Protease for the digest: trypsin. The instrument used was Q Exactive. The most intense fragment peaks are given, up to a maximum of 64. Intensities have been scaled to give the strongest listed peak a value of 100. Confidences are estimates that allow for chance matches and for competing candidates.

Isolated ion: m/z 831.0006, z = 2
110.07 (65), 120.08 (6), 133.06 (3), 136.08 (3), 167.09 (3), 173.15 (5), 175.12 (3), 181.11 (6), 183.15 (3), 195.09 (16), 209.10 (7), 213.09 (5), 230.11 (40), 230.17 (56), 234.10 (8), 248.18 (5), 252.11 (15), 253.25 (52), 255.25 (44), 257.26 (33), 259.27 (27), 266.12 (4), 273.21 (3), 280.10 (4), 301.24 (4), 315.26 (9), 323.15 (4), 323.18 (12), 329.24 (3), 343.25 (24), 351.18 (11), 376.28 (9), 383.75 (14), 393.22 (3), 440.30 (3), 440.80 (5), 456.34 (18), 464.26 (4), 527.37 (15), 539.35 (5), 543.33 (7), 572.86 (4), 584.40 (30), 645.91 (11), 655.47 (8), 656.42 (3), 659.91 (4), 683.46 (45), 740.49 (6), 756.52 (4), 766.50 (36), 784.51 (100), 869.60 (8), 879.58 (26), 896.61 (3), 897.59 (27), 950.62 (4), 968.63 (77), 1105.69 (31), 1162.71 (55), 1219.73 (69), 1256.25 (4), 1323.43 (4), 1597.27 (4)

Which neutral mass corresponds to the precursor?
By the relation M = (m/z − 1.00728) × 2, M is 1659.987 Da.

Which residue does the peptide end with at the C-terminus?
N, that is, asparagine.

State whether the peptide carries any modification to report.
Yes. To report: a TMT 6/10/11-plex tag on the N-terminus.

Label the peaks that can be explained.
mz,ion
110.07,imm(H)
133.06,y1
167.09,internal HG-CO
181.11,internal AH-CO
195.09,internal HG
209.10,internal AH
213.09,y2-NH3
230.11,y2
230.17,whole tag
252.11,internal HGG
266.12,internal AHG
315.26,a1
323.15,internal AHGG
343.25,b1
351.18,internal HGGV
456.34,b2
527.37,b3
572.86,b10-H2O^2+
584.40,b4
655.47,a5
659.91,b12^2+
683.46,b5
756.52,a6
766.50,b6-H2O
784.51,b6
869.60,a7
879.58,b7-H2O
897.59,b7
950.62,b8-H2O
968.63,b8
1105.69,b9
1162.71,b10
1219.73,b11

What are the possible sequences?
(tmt)-LLAGVTIAHGGVLPN (very strong, 99%)

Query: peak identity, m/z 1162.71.
m/z 1162.71 is b10: the first 10 residues (LLAGVTIAHG), charge 1+.

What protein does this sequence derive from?
Histone H2A (KIW84_034592, A0A9D5B1D0, Pisum sativum), residues 102 to 116; it is shared, with other genes numbering 5.

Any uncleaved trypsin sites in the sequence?
None present.

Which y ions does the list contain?
y1 and y2.